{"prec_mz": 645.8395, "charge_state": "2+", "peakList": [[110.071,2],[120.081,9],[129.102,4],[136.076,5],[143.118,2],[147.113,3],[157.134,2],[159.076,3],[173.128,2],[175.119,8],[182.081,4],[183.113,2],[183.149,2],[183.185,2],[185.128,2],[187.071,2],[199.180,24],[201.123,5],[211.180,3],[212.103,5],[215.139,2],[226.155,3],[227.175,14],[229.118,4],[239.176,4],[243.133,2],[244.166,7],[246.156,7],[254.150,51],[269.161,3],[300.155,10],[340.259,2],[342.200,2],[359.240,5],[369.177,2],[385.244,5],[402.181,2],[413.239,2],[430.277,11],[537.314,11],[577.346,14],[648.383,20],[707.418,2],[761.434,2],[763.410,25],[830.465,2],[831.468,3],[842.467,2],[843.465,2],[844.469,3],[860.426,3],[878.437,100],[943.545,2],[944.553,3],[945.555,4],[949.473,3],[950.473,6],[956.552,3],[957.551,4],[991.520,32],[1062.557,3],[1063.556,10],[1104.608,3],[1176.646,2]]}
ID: [+27.9949]-ASLIDDAFALAR
Assignment confidence: about even
Next best: AS[+27.9949]LIDDAFALAR, about even
From protein: Glutamyl aminopeptidase (ENPEP, Q07075)
Residues: 656-667
Species: Homo sapiens
Neutral mass: 1289.664 Da
Peak labels (top candidate):
mz,ion
120.081,F immonium
157.134,internal AL-CO
159.076,a2
173.128,internal SL-CO
175.119,y1
183.113,internal SL-H2O
185.128,internal AL
187.071,b2
199.180,internal LI-CO
201.123,internal SL
227.175,internal LI
229.118,internal ID
246.156,y2
300.155,b3
342.200,internal LID
359.240,y3
385.244,a4
413.239,b4
430.277,y4
577.346,y5
648.383,y6
763.410,y7
860.426,y8-H2O
878.437,y8
991.520,y9
1104.608,y10

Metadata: This one is from Homo sapiens. Experimental condition: material: laser-microdissected glomeruli from FFPE kidney allograft biopsy. Digestion of the proteins employed trypsin. The mass spectrometer used for acquisition was Orbitrap Fusion Lumos.